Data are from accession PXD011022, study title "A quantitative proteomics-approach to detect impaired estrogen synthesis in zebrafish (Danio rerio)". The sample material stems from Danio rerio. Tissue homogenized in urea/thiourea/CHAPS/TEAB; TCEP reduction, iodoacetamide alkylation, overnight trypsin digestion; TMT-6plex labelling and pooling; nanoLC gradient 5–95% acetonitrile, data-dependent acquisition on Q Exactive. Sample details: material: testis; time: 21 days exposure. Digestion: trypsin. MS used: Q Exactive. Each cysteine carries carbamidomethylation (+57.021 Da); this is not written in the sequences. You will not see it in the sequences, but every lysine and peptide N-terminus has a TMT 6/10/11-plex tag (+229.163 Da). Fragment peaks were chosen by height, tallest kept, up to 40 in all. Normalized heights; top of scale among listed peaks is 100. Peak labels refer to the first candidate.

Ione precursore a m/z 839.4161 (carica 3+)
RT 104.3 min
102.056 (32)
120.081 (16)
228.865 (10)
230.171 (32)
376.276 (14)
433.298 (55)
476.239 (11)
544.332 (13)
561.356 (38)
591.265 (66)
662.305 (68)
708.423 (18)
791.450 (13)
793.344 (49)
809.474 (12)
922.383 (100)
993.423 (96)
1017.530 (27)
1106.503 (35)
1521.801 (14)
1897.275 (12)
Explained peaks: 376.276 = y1; 433.298 = y2; 561.356 = y3; 708.423 = y4; 809.474 = y5; 476.239 = b2; 591.265 = b3; 662.305 = b4; 793.344 = b5; 922.383 = b6; 993.423 = b7; 1106.503 = b8; 544.332 = y3-NH3; 102.056 = imm E; 120.081 = imm F; 230.171 = intact tag
Candidate sequences:
#1 MDDAMEAISGLENTTFQGK - secure
Modifications: only the fixed ones
Formula: C101[13C]8H176N24[15N]2O37S2
Calculated monoisotopic mass: 2515.2340 Da
Intensity explained: 90%
Taxon: Danio rerio
Order taken from the database: M1-D2, S9-T14